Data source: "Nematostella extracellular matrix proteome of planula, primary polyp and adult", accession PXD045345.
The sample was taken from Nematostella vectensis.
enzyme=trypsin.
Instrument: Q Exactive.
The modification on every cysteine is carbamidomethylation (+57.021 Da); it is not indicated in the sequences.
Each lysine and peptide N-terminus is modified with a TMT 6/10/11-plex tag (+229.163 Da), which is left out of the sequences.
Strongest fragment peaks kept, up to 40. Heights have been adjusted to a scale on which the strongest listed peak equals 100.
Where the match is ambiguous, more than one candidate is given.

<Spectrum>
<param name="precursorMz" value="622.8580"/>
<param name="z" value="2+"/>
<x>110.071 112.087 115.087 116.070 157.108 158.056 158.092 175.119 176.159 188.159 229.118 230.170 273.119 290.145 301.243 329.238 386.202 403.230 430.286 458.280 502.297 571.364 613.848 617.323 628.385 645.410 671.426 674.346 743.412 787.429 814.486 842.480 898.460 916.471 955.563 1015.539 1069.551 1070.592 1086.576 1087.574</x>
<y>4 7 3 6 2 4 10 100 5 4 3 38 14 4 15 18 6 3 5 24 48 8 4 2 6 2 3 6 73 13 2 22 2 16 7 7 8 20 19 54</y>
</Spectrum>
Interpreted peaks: {"y1": 175.119, "y2": 290.145, "y3": 403.230, "y4": 502.297, "y5": 617.323, "y6": 674.346, "y7": 787.429, "y8": 916.471, "b1": 329.238, "b2": 458.280, "b3": 571.364, "b4": 628.385, "b5": 743.412, "b6": 842.480, "b7": 955.563, "b8": 1070.592, "y1-18": 157.108, "y1-17": 158.092, "y2-17": 273.119, "y3-17": 386.202, "y8-18": 898.460, "a1": 301.243, "a2": 430.286, "a6": 814.486, "precursor-18^2": 613.848, "internal LD": 229.118, "imm R-17": 112.087, "cleaved tag": 230.170}
ID: VELGDVLDR [very high]
Mass error: +3.2 ppm; Backbone bonds with an ion: 8 of 8; From protein: Neogenin/DCC (A0A0A7LUI7); Species: Nematostella vectensis; Stretches of unproven order: none